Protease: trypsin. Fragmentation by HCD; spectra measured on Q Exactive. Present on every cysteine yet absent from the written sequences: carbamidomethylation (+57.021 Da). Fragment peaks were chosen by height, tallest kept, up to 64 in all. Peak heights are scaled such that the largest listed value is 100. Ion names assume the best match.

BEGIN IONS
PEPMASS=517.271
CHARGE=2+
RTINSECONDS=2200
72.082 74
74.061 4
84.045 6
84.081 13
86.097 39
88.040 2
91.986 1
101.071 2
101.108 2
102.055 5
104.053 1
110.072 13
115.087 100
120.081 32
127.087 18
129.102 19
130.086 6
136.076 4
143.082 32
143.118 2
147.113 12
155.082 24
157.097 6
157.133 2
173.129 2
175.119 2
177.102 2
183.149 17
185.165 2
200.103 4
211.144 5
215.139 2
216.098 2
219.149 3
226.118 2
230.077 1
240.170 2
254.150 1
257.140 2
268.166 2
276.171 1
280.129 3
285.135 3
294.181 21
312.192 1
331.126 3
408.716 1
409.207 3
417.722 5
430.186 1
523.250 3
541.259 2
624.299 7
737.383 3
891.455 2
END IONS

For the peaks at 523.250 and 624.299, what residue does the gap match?
The gap amounts to 101.049; the matching residue is threonine (T) at residue mass 101.048.

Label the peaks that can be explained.
ion	m/z
y1 +K	147.11
y2 +F	294.18
y3 +D	409.21
y4 +N	523.25
y5 +T	624.30
y6 +L	737.38
y7++ +P	417.72
y8 +G	891.46
b1 +[Carbamyl]-V	143.08
b2 +G	200.10
y1-H2O	129.10
y1-NH3	130.09
y2-H2O	276.17
y7-H2O++	408.72
a1	115.09
internal GP-CO	127.09
internal GP	155.08
internal PL-CO	183.15
internal PL	211.14
internal LT	215.14
internal TN	216.10
internal ND	230.08
internal GPL	268.17
internal PLT	312.19
internal TND	331.13
internal PLTND	541.26
imm(V)	72.08
imm(T)	74.06
imm(K-NH3)	84.08
imm(L/I)	86.10
imm(D)	88.04
imm(K)	101.11
imm(F)	120.08

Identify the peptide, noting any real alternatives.
[Carbamyl]-VGPLTNDFK
P(correct): 90%

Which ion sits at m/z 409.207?
Ion y3 is the peak at m/z 409.207: the last 3 residues (DFK), charge 1+.